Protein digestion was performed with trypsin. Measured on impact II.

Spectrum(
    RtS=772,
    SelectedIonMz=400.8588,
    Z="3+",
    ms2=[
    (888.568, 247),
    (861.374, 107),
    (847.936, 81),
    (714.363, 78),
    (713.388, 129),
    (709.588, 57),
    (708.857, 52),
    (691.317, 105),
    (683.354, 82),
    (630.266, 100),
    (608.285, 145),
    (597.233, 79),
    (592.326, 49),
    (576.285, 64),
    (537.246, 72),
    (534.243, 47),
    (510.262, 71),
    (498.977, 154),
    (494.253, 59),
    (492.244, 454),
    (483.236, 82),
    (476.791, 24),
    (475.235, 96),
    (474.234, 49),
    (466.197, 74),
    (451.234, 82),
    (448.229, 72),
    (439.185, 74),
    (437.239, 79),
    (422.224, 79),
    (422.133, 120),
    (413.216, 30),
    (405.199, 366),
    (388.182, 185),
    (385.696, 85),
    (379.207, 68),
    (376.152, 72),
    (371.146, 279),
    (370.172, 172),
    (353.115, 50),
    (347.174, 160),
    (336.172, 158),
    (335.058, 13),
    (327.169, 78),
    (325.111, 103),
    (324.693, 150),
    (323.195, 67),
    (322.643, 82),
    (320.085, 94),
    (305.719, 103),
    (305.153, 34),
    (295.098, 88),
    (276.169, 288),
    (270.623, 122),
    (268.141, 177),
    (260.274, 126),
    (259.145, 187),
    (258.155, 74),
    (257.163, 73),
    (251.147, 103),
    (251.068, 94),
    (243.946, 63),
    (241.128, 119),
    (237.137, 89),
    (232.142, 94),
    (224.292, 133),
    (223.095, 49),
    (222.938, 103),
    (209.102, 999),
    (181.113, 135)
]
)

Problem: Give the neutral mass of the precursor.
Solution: Applying (m/z − 1.00728) × 3 yields 1199.555 Da.

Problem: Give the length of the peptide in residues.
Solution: 11 residues.

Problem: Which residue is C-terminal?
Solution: Arginine, written R.

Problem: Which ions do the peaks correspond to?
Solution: y2 +TR 276.17; y4 +SE 492.24; b2 +AH 209.10; b4 +IG 379.21; b6 +ND 608.29; y2-H2O 258.16; y2-NH3 259.15; y3-NH3 388.18; y4-H2O 474.23; y8-H2O 861.37; b5-H2O 475.24; b7-H2O 691.32; a2 181.11

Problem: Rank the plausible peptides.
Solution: AHIGNDTSETR
Confidence: 98%
Also possible: none

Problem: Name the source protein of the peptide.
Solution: Protein-glutamine gamma-glutamyltransferase 2 (Tgm2, P21981), residues 493 to 503.

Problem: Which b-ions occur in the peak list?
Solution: b2, b4 and b6.

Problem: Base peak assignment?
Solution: m/z 209.102 is assigned as b2, that is, the first 2 residues (AH), charge 1+.

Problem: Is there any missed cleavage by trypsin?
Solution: No missed cleavages.